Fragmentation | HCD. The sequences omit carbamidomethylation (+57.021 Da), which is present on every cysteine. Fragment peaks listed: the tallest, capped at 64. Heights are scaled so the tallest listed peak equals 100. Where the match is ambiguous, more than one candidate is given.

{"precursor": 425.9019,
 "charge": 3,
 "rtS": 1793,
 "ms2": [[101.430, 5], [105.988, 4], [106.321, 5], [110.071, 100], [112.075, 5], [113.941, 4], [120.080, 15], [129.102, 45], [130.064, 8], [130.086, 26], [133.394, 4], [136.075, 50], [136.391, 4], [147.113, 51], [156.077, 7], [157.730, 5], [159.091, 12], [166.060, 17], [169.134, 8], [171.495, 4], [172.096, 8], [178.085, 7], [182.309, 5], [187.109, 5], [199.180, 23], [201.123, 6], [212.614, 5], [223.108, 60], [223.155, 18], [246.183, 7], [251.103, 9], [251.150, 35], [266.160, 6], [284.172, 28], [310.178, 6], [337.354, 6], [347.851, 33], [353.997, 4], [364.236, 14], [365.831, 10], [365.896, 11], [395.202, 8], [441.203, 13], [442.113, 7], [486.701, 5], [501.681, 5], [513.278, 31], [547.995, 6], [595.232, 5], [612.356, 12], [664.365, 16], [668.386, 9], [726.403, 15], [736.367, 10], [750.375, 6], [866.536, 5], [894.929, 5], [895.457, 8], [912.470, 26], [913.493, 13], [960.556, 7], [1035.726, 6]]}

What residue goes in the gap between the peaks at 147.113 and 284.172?
The interval measures 137.059 and matches histidine (H), residue mass 137.059.

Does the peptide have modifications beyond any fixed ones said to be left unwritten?
No, none.

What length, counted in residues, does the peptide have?
Number of residues: 10.

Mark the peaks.
110.071 Imm-H | 129.102 y1-18 | 130.086 y1-17 | 147.113 y1 | 159.091 Imm-W | 199.180 a2 | 201.123 internal-VT | 223.155 internal-LH-28 | 251.150 internal-LH | 266.160 y2-18 | 284.172 y2 | 364.236 b3 | 395.202 y3-17 | 513.278 y4 | 612.356 y5 | 664.365 b5 | 726.403 y6 | 895.457 y7-17 | 912.470 y7

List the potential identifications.
ILHWNVTQHK (confidence 99%)

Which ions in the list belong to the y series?
y1, y2, y4, y5, y6 and y7.

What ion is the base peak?
Peak at m/z 110.071, assigned Imm-H: the immonium ion of histidine.

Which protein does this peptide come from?
Cytoplasmic aconitate hydratase (ACO1, P21399), residues 63 to 72.

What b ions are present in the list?
b3 and b5.